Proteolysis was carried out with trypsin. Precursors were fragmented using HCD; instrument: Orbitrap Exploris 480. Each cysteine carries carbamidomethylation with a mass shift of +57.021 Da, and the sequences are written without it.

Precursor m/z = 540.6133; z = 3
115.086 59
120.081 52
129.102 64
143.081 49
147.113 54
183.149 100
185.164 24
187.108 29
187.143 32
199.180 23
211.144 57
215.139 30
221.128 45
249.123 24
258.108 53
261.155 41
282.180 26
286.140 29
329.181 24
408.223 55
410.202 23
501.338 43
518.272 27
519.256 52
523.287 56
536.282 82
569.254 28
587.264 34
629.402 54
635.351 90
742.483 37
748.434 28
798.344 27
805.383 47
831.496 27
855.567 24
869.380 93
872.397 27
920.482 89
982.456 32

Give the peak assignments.
115.086 [a(2)] | 120.081 [imm F] | 129.102 [y(1)-H2O] | 143.081 [b(2)] | 147.113 [y(1)] | 187.143 [int(TL-CO)] | 215.139 [int(TL)] | 258.108 [b(3)] | 261.155 [y(2)] | 286.140 [int(ADV)] | 408.223 [y(3)] | 518.272 [y(4)-H2O] | 519.256 [y(4)-NH3] | 536.282 [y(4)] | 569.254 [b(6)-H2O] | 587.264 [b(6)] | 635.351 [y(5)] | 748.434 [y(6)] | 872.397 [b(9)] | 920.482 [y(8)]

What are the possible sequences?
#1 AADVETLGDLVQFNK [very high, 99%]

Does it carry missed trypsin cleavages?
None present.

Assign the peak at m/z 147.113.
m/z 147.113 represents y(1), namely the last residue (K), charge 1+.